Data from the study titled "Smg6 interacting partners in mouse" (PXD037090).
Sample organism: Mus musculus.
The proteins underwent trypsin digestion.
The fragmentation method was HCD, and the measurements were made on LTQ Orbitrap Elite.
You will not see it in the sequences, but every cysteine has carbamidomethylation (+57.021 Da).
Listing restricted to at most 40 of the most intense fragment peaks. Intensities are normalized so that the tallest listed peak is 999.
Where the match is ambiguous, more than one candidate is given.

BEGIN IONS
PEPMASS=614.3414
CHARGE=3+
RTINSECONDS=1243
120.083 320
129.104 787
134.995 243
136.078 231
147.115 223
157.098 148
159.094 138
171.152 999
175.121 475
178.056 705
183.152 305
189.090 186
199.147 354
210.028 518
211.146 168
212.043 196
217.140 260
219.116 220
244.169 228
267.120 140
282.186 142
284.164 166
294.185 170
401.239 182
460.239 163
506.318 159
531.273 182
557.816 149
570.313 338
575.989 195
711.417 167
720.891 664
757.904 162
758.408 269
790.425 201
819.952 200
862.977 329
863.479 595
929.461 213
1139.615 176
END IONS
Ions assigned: [(175.121, "y1"), (460.239, "y4"), (531.273, "y5"), (720.891, "y13^2"), (401.239, "b3"), (790.425, "y14-NH3^2"), (217.140, "a2"), (159.094, "immonium W")]
Ranked matches:
1) MLRPVNLSGWRAPGMR (prob. 0.90)
PTMs: none | Formula: C80H133N27O19S2 | Theoretical neutral mass: 1839.9712 Da | Precursor mass error: +16.9 ppm | Backbone bonds with an ion: 4 of 15 | Source protein: Coiled-coil domain-containing glutamate-rich protein 1 (Ccer1, Q9CQL2) | Residues the ladder does not order: M1-R3, P4-R11, P13-M15